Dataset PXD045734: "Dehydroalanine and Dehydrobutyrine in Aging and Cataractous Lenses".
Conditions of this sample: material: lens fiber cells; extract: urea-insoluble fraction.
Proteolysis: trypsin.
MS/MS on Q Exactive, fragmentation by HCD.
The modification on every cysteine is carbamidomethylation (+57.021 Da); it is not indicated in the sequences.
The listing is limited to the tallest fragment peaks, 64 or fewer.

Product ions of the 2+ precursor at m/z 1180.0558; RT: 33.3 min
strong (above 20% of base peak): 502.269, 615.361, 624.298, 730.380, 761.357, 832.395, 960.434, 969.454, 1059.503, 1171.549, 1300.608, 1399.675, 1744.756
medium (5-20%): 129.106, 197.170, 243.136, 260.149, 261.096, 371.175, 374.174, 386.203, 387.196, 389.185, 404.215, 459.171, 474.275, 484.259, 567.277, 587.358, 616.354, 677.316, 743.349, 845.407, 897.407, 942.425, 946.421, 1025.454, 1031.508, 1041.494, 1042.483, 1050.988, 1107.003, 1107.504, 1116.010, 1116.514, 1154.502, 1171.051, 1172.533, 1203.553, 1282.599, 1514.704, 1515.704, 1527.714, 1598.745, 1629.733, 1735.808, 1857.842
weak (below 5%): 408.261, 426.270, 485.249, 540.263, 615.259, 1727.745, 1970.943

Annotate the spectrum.
1300.608: y_11
761.357: y_6
624.298: y_5
1059.503: b_9
960.434: b_8
502.269: b_4
1399.675: y_12
832.395: y_7
730.380: b_6
1744.756: y_15
1171.549: precursor-NH3++
969.454: y_8
389.185: b_3
1629.733: y_14
474.275: a_4
1116.514: y_9
1857.842: y_16
845.407: b_7
1515.704: y_13 M+1
374.174: internal MEI
1514.704: y_13
371.175: b_3-H2O
1171.051: precursor-H2O++
1107.504: y_19-NH3++
567.277: y_4
1282.599: y_11-H2O
1042.483: b_18++
677.316: internal PSFHAH
1598.745: b_14
1203.553: y_10
1735.808: b_15
404.215: y_3
1527.714: b_13
1031.508: a_9
459.171: internal IDDD
1041.494: b_9-H2O
1116.010: y_19++
386.203: y_3-H2O
243.136: internal EI
942.425: b_8-H2O
1107.003: b_19++
484.259: b_4-H2O
743.349: y_6-H2O
1727.745: y_15-NH3

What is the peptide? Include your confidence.
KMEIIDDDVPSFHAHGYQEK - 99%

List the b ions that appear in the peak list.
b3, b4, b6, b7, b8, b9, b13, b14, b15, b18 and b19.

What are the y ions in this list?
y3, y4, y5, y6, y7, y8, y9, y10, y11, y12, y13, y14, y15, y16 and y19.

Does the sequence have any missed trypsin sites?
1, located after K1.